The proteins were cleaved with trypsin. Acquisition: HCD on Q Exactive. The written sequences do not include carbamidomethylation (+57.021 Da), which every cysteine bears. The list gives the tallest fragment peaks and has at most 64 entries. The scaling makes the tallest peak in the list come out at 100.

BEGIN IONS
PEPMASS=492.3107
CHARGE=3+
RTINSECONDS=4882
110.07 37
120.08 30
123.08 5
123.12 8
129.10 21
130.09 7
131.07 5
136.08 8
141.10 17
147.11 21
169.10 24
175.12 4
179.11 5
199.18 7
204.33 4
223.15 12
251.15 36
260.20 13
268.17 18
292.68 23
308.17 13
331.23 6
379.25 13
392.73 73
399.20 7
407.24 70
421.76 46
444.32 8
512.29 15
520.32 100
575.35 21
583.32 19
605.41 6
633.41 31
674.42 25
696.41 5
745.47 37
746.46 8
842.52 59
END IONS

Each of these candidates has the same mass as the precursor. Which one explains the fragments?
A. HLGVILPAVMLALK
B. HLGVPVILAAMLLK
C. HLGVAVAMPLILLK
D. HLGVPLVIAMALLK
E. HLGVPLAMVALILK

(A)

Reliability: 99%
Assigned peaks: 520.32 = b5 | 407.24 = b4 | 842.52 = y8 | 421.76 = y8++ | 110.07 = imm H | 745.47 = y7 | 251.15 = b2 | 633.41 = b6 | 674.42 = y6 | 169.10 = int. PA | 147.11 = y1 | 129.10 = y1-H2O | 575.35 = y5 | 583.32 = int. PAVMLA | 268.17 = int. PAV | 141.10 = int. PA-CO | 512.29 = int. PAVML | 379.25 = a4 | 308.17 = b3 | 260.20 = y2 | 223.15 = a2 | 444.32 = y4 | 130.09 = y1-NH3 | 399.20 = int. PAVM | 331.23 = y3 | 605.41 = a6